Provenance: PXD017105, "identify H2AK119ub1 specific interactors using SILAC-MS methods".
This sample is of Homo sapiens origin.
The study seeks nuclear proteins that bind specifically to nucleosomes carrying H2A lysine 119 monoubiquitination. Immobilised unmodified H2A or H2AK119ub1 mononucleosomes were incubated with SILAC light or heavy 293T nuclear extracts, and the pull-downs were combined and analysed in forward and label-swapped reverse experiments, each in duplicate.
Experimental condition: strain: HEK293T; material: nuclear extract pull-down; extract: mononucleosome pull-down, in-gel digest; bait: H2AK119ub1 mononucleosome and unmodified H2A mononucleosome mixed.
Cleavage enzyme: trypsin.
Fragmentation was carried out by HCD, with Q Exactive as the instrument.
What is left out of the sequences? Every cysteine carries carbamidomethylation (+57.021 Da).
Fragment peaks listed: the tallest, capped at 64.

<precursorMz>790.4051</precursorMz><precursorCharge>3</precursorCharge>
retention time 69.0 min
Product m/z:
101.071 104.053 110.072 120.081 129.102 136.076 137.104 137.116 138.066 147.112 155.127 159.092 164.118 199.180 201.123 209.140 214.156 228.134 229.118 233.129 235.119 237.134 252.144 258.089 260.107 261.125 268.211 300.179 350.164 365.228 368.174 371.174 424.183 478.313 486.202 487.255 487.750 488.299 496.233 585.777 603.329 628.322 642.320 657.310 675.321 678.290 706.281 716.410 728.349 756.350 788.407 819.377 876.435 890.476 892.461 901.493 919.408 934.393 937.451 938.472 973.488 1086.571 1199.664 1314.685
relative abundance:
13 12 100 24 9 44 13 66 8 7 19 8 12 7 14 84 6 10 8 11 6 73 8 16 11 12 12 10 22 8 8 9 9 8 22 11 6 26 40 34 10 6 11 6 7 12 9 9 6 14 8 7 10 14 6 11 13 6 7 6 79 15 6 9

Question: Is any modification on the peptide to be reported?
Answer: Yes, report a heavy SILAC label on K8 and a heavy SILAC label on K19.

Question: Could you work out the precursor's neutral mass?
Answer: With 1.00728 as the proton mass, (m/z − 1.00728) × 3 = 2368.193 Da.

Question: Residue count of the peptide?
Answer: It has 19 residues.

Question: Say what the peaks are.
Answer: 101.071 = imm(Q) | 104.053 = imm(M) | 110.072 = imm(H) | 136.076 = imm(Y) | 137.116 = y1-H2O | 155.127 = y1 | 201.123 = internal DI-CO | 209.140 = a2 | 229.118 = internal DI | 233.129 = internal PY-CO | 237.134 = b2 | 252.144 = internal K(+8)D | 258.089 = internal PC | 260.107 = internal MQ | 261.125 = internal PY | 268.211 = y2 | 300.179 = internal YK(+8) | 350.164 = b3-H2O | 365.228 = internal K(+8)DI | 368.174 = b3 | 371.174 = internal LPC | 424.183 = internal PYY | 478.313 = internal K(+8)DIL | 486.202 = internal PCLD | 487.255 = y8^2 | 488.299 = y4 | 496.233 = b4 | 585.777 = b9^2 | 603.329 = y5 | 642.320 = b10^2 | 675.321 = internal PYYK(+8)D | 716.410 = y6 | 728.349 = a6 | 756.350 = b6 | 788.407 = internal PYYK(+8)DI | 876.435 = y7 | 919.408 = b7 | 973.488 = y8 | 1086.571 = y9 | 1199.664 = y10 | 1314.685 = y11

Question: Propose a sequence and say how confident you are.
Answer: HVMQPYYK(+8)DILPCLDGYLK(+8) (prob. 99%)

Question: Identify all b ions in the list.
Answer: b2, b3, b4, b6, b7, b9 and b10.

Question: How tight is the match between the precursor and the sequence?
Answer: The deviation from the calculated m/z of 790.4050 is +0.2 ppm.

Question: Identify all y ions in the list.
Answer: y1, y2, y4, y5, y6, y7, y8, y9, y10 and y11.

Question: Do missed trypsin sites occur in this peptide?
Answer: None present.